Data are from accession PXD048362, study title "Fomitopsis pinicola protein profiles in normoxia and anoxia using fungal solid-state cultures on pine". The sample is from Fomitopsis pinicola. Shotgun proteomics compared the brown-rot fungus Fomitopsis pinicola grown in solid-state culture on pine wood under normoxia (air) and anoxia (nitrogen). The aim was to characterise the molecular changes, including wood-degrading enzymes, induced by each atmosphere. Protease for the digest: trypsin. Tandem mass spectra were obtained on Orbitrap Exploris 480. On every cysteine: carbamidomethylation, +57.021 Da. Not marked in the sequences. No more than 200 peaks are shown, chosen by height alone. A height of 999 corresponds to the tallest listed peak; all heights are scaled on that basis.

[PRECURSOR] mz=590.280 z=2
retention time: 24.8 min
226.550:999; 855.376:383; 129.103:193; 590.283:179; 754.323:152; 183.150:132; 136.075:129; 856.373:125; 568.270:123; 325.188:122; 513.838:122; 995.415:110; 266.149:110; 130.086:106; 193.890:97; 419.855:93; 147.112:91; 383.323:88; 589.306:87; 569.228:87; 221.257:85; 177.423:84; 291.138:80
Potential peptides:
#1 NPITGEYEEK: highly likely, 90%
Modifications: none
Elemental formula: C51H78N12O20
Intensity explained: 42%
Bonds covered: 4 of 9
Order not fixed by the main ion series: N1-I3, G5-E6, Y7-E9
Fragment assignments:
147.112,y1+
568.270,y4+
754.323,y6+
855.376,y7+
325.188,b3+
129.103,y1-H2O+
130.086,y1-NH3+
590.283,precursor++
136.075,immonium Y
856.373,y7+ iso1